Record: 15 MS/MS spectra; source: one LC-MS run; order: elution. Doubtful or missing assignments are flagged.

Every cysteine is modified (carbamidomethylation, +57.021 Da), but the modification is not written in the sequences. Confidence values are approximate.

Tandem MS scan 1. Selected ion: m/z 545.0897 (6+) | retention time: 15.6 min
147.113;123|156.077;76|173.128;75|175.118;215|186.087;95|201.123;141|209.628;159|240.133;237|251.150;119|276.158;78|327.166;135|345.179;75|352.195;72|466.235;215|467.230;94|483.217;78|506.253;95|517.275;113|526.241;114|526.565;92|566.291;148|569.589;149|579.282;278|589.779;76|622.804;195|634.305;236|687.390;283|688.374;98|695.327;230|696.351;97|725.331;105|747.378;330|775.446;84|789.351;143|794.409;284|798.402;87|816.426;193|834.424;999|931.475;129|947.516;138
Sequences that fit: {"QQLHGQEQGHHGQEEQGLSPEHVEVYER": "good, 90%"}
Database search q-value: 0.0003
Protein match: Protamine-2 (PRM2, P04554)
Residues the ladder does not order: Q1-L18, P20-E21, Y26-E27
Annotation: y1 = 175.118; y3 = 467.230; y4 = 566.291; y5 = 695.327; y6 = 794.409; y7 = 931.475; y7(2+) = 466.235; y9(2+) = 579.282; y10(2+) = 622.804; b3-H2O = 352.195; b14-NH3(2+) = 789.351

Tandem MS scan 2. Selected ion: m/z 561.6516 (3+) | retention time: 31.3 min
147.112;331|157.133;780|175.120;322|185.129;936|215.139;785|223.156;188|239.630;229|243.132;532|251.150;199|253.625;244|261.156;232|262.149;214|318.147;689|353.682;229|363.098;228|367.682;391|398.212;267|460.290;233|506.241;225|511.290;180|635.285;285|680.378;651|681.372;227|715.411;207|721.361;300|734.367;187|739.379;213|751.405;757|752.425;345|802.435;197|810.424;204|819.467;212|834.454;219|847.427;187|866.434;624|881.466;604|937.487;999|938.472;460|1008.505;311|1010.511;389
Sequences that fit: no reliable match

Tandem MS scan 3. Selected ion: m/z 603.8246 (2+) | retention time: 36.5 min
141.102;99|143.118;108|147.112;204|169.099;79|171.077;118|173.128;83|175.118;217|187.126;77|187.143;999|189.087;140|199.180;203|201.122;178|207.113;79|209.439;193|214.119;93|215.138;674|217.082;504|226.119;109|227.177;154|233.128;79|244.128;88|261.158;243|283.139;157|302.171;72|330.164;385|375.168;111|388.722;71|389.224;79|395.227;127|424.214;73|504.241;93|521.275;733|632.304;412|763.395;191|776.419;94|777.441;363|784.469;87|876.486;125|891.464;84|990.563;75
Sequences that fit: not identified

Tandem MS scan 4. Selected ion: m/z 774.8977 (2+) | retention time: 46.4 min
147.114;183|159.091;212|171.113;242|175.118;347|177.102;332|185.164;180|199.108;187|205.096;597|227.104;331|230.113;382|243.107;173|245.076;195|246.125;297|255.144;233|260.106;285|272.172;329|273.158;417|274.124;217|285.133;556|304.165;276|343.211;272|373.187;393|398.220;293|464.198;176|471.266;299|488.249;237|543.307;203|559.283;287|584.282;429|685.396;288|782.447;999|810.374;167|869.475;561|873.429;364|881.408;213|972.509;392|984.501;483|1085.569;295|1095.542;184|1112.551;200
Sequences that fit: unidentified
Part of the spectrum fits: FHLGEPEASTQFMTQNYQDSPTLQAPR (4+, m/z 774.12): y1 = 175.118; y2 = 272.172; b2 = 285.133; y3 = 343.211; b3 = 398.220; y4 = 471.266; b5 = 584.282; y6 = 685.396; y7 = 782.447; b7 = 810.374

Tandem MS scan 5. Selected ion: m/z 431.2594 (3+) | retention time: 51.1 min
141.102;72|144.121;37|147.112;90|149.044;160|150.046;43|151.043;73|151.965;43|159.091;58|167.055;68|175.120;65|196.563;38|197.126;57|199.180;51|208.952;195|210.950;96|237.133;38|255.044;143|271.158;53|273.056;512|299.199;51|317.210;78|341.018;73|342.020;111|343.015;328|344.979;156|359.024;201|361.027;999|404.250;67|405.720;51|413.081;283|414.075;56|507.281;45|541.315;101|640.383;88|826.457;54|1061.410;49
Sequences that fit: none found

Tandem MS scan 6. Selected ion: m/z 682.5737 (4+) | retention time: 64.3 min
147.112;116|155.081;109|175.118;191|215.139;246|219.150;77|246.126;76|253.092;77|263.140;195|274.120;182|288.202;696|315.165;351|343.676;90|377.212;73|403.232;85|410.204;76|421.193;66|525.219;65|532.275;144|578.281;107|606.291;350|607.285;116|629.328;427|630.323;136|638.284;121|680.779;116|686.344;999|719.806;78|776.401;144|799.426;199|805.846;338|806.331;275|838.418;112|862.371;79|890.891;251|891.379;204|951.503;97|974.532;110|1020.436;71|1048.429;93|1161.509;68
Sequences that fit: no reliable match

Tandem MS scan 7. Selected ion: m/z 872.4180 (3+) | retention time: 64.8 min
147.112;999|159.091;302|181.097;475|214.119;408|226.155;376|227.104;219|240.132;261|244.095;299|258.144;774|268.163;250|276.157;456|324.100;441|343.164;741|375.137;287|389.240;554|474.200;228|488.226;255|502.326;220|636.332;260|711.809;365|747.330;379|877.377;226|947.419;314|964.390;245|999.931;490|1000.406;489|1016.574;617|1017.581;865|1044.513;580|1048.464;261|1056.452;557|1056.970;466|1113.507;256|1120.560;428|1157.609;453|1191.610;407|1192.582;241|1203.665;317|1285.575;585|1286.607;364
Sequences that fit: {"KPEQDDWESGLHAM[Oxidation]ECALLLEK": "good, 90%"}
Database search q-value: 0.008
Protein match: Ferritin, mitochondrial (FTMT, Q8N4E7)
Residues the ladder does not order: K1-P2, E3-L11, M14-L18
Annotation: y1 = 147.112; y2 = 276.157; y3 = 389.240; y4 = 502.326; b2 = 226.155; b11 = 1285.575; b12(2+) = 711.809; b13(2+) = 747.330; y2-H2O = 258.144; b18-H2O(2+) = 1048.464; W immonium = 159.091
Looks chimeric with: VNEMIIGGGMAYTFLK (2+, m/z 872.44): b2 = 214.119; b3 = 343.164; b4 = 474.200; y10 = 1044.513; y11 = 1157.609

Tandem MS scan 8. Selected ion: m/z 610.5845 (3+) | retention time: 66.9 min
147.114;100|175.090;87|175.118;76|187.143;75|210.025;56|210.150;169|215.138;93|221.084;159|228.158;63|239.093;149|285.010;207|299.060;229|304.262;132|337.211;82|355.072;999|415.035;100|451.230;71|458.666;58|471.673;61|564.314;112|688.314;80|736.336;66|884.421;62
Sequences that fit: unidentified

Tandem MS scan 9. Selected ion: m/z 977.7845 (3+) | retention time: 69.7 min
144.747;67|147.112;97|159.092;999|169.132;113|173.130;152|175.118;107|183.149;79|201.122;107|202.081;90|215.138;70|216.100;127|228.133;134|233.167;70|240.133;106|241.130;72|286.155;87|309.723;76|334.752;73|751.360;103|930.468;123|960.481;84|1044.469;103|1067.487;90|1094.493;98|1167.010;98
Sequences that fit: no confident match

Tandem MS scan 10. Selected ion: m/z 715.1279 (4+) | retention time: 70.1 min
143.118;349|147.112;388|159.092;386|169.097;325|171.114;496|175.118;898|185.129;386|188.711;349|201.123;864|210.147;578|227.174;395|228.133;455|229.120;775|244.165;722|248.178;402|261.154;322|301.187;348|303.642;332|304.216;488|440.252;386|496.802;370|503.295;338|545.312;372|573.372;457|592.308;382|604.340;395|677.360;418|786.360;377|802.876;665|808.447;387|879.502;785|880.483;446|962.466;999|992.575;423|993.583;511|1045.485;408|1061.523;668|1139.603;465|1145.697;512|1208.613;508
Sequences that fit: no peptide assigned

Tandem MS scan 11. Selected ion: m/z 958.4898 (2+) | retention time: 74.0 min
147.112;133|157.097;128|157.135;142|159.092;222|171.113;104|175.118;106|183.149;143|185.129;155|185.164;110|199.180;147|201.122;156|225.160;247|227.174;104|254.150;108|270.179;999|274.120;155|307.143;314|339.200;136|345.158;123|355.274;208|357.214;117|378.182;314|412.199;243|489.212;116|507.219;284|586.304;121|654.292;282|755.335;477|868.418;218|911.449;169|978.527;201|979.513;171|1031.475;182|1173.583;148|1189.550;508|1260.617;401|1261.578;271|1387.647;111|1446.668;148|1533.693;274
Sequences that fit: {"VGLISWAGTYLTFEACK": "firm, 99%"}
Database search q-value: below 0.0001
Protein match: Fascin-3 (FSCN3, Q9NQT6)
Residues the ladder does not order: V1-G2, W6-A7, G8-T9
Annotation: y1 = 147.112; y2 = 307.143; y3 = 378.182; y4 = 507.219; y5 = 654.292; y6 = 755.335; y7 = 868.418; y8 = 1031.475; y10 = 1189.550; y12 = 1446.668; y13 = 1533.693; b2 = 157.097; b3 = 270.179; y4-H2O = 489.212; GL internal = 171.113; LI-CO internal = 199.180; IS internal = 201.122; LI internal = 227.174; SW internal = 274.120; W immonium = 159.092

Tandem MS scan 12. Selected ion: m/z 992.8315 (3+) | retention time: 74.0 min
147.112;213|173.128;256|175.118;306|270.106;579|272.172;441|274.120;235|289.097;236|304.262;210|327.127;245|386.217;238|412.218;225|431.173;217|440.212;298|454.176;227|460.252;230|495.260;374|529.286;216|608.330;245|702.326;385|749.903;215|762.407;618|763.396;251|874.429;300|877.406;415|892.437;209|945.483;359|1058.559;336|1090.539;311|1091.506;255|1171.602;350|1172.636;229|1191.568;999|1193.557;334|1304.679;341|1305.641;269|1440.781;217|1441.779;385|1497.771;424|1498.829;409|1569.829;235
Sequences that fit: {"MLNYIEQEVIGPDGLITVNDFTQNPR": "good, 90%"}
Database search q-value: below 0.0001
Protein match: Ropporin-1B (ROPN1B, Q9BZX4)
Residues the ladder does not order: M1-I5, E6-Q7, E8-L15, V18-N19, F21-Q23
Annotation: y1 = 175.118; y2 = 272.172; y3 = 386.217; y6 = 762.407; y7 = 877.406; y9 = 1090.539; y10 = 1191.568; y11 = 1304.679; y21(2+) = 1171.602; b7 = 892.437; b7-H2O = 874.429

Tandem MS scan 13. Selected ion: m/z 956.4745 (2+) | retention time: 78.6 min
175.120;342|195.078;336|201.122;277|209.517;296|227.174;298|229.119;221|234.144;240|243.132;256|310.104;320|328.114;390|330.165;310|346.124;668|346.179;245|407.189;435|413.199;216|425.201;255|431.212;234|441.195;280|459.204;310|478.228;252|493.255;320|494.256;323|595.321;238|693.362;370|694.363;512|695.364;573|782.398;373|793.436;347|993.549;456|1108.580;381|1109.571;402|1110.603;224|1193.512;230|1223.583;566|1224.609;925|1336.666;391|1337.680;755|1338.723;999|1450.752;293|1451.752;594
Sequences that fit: not identified

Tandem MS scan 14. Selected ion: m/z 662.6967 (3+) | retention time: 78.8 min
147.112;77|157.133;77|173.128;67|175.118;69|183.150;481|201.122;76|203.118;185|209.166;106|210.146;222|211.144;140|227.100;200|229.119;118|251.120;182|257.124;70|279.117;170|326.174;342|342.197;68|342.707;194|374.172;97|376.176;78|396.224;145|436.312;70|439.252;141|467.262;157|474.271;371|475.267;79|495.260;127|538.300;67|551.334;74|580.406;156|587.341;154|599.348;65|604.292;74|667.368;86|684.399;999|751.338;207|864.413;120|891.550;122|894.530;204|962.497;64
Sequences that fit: {"FMFPEVIVEPIPIGQAAK": "good, 90%"}
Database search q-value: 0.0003
Protein match: Nucleoside diphosphate kinase homolog 5 (NME5, P56597)
Residues the ladder does not order: F1-M2, F3-V6, I7-E9, P10-I11, G14-A17
Annotation: y1 = 147.112; y5 = 474.271; y6 = 587.341; y7 = 684.399; y7(2+) = 342.707; y9 = 894.530; b2 = 279.117; b6 = 751.338; y2-NH3 = 201.122; y5-NH3(2+) = 229.119; y7-NH3 = 667.368; a2 = 251.120; PI-CO internal = 183.150; PI internal = 211.144; PE internal = 227.100; GQA internal = 257.124; FPE internal = 374.172; PIGQ internal = 396.224; PEVI internal = 439.252; PIGQA internal = 467.262

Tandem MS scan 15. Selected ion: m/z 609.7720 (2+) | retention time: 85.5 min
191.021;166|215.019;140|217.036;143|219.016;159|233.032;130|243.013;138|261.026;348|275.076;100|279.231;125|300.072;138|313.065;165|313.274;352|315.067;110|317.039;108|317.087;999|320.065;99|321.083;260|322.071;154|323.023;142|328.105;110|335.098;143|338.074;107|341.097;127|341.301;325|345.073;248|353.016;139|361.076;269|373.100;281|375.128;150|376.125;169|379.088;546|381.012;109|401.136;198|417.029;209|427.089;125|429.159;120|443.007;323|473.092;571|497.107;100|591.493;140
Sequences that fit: no confident match

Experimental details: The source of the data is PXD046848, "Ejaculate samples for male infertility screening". The sample analysed here came from Homo sapiens. Sample details: material: spermatozoa; clinical group: healthy normozoospermic fertile. The proteins had been digested by trypsin. Run on Q Exactive HF.